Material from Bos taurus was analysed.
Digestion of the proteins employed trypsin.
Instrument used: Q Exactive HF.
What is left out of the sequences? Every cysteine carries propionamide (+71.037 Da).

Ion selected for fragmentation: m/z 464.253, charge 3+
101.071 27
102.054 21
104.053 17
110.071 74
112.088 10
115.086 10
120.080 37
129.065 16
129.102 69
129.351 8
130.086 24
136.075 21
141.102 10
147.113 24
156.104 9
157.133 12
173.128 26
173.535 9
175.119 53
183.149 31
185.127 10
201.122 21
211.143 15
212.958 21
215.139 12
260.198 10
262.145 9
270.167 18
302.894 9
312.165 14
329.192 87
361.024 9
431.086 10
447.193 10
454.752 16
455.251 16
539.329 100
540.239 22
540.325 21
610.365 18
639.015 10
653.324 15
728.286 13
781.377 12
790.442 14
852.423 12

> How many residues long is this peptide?
Its length is 13 residues.

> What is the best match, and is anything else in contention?
VSHSELQAPIPGR
ID confidence: 99%
Alternatives: none

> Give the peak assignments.
y5 539.33, y3 329.19, immonium H 110.07, y1 175.12, PI-CO internal 183.15, immonium Q 101.07, b5 540.24, immonium E 102.05, y5++ 270.17, y6 610.37, PI internal 211.14, b6 653.32, y3-NH3 312.17, b7 781.38, b8 852.42, immonium R-NH3 112.09

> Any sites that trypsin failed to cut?
The peptide contains none.

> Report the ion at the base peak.
m/z 539.329 = y5; the last 5 residues (PIPGR), charge 1+.